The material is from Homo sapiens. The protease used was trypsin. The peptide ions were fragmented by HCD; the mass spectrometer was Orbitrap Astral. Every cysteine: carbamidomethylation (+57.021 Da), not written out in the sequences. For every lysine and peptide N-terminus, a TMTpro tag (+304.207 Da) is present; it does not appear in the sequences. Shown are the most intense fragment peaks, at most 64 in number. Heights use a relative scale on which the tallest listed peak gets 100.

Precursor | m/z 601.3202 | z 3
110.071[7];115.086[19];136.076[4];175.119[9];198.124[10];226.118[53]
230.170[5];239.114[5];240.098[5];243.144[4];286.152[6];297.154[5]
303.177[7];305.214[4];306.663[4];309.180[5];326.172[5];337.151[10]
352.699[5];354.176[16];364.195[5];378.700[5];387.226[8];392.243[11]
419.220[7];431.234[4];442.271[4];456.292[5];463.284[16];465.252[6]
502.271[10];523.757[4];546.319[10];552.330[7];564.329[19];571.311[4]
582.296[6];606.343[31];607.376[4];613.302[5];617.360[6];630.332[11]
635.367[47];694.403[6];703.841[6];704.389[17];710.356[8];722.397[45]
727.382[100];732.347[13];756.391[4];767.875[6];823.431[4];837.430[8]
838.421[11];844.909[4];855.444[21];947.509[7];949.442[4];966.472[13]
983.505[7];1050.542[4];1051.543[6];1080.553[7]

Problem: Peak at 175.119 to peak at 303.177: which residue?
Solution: It works out to 128.058, which fits glutamine (Q) (residue mass 128.059).

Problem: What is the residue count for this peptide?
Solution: Residues: 14.

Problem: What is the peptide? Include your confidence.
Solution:
1) SATASPQQPQAQQR 99%

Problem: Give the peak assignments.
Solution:
175.119	y1
198.124	internal PQ-CO
226.118	internal PQ
286.152	y2-NH3
297.154	internal PQA
303.177	y2
305.214	intact tag
354.176	internal PQQ
364.195	y6(2+)
392.243	b1
431.234	y3
463.284	b2
502.271	y4
546.319	b3-H2O
564.329	b3
607.376	a4
613.302	y5-NH3
617.360	b4-H2O
630.332	y5
635.367	b4
694.403	a5
704.389	b5-H2O
710.356	y6-NH3
722.397	b5
727.382	y6
838.421	y7-NH3
855.444	y7
947.509	b7
966.472	y8-NH3
983.505	y8
1080.553	y9

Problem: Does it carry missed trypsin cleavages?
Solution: No missed sites.